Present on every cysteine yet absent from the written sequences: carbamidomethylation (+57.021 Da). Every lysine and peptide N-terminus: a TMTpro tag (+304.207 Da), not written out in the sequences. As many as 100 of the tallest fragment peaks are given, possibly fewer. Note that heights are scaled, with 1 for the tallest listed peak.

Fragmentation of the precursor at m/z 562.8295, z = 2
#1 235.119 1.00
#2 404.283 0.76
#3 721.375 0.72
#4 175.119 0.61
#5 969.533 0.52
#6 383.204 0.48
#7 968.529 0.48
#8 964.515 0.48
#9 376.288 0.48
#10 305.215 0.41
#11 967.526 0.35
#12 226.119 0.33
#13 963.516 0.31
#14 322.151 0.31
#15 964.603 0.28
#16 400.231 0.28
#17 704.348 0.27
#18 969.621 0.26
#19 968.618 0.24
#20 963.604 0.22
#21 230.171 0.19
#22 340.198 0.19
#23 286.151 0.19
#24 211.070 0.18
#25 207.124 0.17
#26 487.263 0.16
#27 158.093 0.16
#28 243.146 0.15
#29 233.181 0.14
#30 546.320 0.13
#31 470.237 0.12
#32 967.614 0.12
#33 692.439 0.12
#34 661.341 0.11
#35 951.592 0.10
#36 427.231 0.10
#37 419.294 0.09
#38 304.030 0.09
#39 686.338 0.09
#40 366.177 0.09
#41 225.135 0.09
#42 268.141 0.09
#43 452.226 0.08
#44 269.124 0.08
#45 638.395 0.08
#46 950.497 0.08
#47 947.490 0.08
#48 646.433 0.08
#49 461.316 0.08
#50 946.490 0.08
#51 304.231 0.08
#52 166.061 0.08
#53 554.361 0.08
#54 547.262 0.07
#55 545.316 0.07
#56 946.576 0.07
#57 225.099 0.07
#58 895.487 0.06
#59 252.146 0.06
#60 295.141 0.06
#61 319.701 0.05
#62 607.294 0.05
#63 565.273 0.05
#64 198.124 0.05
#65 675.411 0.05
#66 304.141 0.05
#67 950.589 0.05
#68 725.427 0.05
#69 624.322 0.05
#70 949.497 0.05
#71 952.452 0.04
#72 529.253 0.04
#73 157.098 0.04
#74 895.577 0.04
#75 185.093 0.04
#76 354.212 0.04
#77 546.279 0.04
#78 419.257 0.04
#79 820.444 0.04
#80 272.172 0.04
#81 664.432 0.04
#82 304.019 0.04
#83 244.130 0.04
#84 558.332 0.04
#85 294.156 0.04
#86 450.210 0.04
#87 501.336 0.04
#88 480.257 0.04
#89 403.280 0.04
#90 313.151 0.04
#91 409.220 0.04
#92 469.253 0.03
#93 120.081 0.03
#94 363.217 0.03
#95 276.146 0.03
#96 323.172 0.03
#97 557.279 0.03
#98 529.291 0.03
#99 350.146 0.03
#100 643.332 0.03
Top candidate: VPHSPQR
Match confidence: high, 98%
Modifications: only the fixed ones | Elemental formula: C43[13C]7H82N14[15N]2O13 | Precursor error: +1.9 ppm | Intensity explained: 38% | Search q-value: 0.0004 | Species: Rattus norvegicus | Observed mass: 1123.644 Da | Order not fixed by the main ion series: P5-Q6
Peaks accounted for: 175.119 -> y(1) | 400.231 -> y(3) | 487.263 -> y(4) | 624.322 -> y(5) | 721.375 -> y(6) | 404.283 -> b(1) | 501.336 -> b(2) | 638.395 -> b(3) | 725.427 -> b(4) | 363.217 -> b(4)^2+ | 158.093 -> y(1)-NH3 | 286.151 -> y(2)-NH3 | 383.204 -> y(3)-NH3 | 469.253 -> y(4)-H2O | 470.237 -> y(4)-NH3 | 607.294 -> y(5)-NH3 | 704.348 -> y(6)-NH3 | 354.212 -> b(4)-H2O^2+ | 376.288 -> a(1) | 295.141 -> SPQ-H2O internal | 304.141 -> PHS-H2O internal | 313.151 -> SPQ internal | 322.151 -> PHS internal | 450.210 -> HSPQ internal | 547.262 -> PHSPQ internal | 305.215 -> cleaved tag

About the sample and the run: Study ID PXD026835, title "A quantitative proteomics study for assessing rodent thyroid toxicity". The sample was prepared from Rattus norvegicus. Conditions of this sample: strain: Wistar (RjHan:WI), male; material: liver; fraction: 1. Peptides were produced with trypsin as the protease. Instrument = Q Exactive HF; fragmentation = HCD.